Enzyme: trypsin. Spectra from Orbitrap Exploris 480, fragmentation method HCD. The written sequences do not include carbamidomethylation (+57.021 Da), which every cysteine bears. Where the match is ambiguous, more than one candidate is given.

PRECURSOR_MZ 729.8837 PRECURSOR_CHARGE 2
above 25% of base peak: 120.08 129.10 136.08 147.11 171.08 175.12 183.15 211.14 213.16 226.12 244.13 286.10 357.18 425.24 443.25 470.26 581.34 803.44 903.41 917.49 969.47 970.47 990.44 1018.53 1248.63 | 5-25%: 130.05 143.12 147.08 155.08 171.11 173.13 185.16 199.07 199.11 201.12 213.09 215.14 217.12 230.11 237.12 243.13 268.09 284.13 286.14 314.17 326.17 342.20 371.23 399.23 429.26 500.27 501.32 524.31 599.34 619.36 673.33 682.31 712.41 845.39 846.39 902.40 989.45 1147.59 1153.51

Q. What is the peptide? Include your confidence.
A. {"LPTETNPSPALYR": "confident"}

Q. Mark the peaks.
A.
y(1) +R	175.12
y(5)	619.36
y(7) +PS	803.44
y(8) +N	917.49
y(9) +T	1018.53
y(10) +E	1147.59
y(11) +T	1248.63
y(12)++ +P	673.33
b(2) +LP	211.14
a(2)	183.15
Imm-Y	136.08

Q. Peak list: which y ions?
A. y1, y5, y7, y8, y9, y10, y11 and y12.

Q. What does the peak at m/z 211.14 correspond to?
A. The m/z 211.14 peak is b(2), meaning the first 2 residues (LP), charge 1+.